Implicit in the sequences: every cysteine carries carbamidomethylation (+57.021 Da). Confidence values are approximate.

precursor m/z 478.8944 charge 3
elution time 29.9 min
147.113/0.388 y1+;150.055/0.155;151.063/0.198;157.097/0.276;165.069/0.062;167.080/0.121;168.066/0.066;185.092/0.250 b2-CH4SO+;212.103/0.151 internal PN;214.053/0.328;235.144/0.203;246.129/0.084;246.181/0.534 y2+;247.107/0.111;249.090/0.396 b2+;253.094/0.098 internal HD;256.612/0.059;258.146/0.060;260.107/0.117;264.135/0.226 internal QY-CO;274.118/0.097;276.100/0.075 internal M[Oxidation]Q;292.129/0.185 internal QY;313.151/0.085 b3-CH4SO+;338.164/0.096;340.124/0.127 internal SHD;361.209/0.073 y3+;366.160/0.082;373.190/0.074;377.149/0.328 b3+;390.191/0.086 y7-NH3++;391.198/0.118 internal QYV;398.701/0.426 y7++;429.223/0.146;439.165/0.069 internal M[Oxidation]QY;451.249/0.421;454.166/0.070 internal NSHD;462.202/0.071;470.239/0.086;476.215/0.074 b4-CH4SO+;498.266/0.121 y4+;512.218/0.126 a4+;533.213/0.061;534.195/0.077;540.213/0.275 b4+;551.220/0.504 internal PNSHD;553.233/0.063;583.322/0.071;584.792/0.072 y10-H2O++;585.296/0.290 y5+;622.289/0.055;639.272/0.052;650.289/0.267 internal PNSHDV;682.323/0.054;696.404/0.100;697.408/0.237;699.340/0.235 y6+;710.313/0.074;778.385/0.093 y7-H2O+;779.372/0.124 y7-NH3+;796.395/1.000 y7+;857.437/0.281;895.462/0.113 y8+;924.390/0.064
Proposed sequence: TM[Oxidation]QYVPNSHDVK 0.99
Modified residues: oxidation on M2 | Monoisotopic mass: 1433.6609 Da | Error: +0.3 ppm | Explained intensity: 63% | Backbone bonds with an ion: 10 of 11 | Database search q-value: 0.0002 | Measured neutral mass: 1433.661 Da

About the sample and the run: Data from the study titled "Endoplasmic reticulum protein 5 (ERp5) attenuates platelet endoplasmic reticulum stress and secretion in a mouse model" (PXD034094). Biological source: Mus musculus. Enzymatic digestion was performed using trypsin. Mass spectrometer Q Exactive HF, fragmentation HCD.